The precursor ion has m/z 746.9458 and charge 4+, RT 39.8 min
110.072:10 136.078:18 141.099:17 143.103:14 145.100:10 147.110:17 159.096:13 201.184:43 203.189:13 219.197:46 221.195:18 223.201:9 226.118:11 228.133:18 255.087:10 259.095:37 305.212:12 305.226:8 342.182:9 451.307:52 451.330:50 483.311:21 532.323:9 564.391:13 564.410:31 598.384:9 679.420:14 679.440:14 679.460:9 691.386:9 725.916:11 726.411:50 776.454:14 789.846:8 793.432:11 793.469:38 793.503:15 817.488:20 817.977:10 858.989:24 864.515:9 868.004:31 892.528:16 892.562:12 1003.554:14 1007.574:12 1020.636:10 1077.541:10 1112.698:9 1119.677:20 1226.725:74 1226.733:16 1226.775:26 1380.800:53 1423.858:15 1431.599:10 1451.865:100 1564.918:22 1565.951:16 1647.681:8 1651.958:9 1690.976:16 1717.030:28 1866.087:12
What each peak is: 1451.865 b8+; 1380.800 b7+; 793.469 y4+; 868.004 b11-H2O++; 564.410 y2+; 1564.918 b9+; 483.311 b3++; 817.488 b10-H2O++; 1119.677 y7+; 892.528 y5+; 1226.733 b5+; 679.420 y3+; 776.454 y4-NH3+; 1003.554 y6-NH3+; 1866.087 b12+; 305.212 cleaved tag; 226.118 internal-PGA; 817.977 b10-NH3++; 1112.698 b4+; 1651.958 b10+
Interpretation: (itraq8)-K(itraq8)LDFNPGAISTIVQVNDLK(itraq8) [almost certain]
Modifications: an iTRAQ 8-plex tag on the N-terminus, an iTRAQ 8-plex tag on K1 and an iTRAQ 8-plex tag on K19
Molecular formula: C114[13C]21H226N33[15N]3O38
Theoretical neutral mass: 2983.7474 Da
Mass error: +2.2 ppm
Bonds covered: 12 of 18
From protein: Patellin-3 (Ahy_A03g012295, A0A445DT01)
Protein's organism: Arachis hypogaea
Neutral mass: 2983.754 Da
Stretches of unproven order: K1-D3, P6-G7, T11-I12, V13-Q14, L18-K19

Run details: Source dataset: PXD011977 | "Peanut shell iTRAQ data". The origin of the sample is Arachis hypogaea. The sample: run type: fraction series; material: shell; extract: high-pH reversed-phase peptide fraction; itraq channels: mixed treatment conditions. Proteolytic enzyme: trypsin. Instrument: TripleTOF 5600.